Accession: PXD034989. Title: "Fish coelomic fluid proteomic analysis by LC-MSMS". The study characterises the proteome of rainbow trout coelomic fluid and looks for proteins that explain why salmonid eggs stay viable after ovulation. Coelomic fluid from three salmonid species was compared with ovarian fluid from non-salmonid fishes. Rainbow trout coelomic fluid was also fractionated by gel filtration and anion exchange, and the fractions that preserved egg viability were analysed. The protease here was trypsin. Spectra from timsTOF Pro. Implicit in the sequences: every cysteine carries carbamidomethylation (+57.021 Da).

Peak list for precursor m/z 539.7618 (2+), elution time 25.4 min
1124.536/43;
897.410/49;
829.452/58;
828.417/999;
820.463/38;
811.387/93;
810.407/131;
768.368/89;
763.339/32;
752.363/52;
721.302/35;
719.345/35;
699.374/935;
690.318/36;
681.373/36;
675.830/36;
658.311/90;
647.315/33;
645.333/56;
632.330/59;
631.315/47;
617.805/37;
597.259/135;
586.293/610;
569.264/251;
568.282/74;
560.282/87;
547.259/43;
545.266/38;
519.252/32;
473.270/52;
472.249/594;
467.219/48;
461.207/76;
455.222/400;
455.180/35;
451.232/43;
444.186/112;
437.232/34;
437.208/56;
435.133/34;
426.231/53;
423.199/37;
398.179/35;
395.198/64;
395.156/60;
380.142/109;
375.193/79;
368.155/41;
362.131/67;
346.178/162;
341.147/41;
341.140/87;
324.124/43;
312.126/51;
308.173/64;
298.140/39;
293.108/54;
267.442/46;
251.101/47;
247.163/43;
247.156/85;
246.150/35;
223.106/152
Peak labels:
828.417	y7
699.374	y6
586.293	y5
472.249	y4
455.222	y4-NH3
569.264	y5-NH3
223.106	a2
810.407	y7-H2O
380.142	b3
811.387	y7-NH3
341.140	internal NPE
375.193	y3
568.282	y5-H2O
362.131	b3-H2O
251.101	b2
298.140	internal PEA
What it could be:
  SYELNPEAR | confident
PTMs: none
Theoretical neutral mass: 1077.5091 Da
Backbone bonds with an ion: 5 of 8
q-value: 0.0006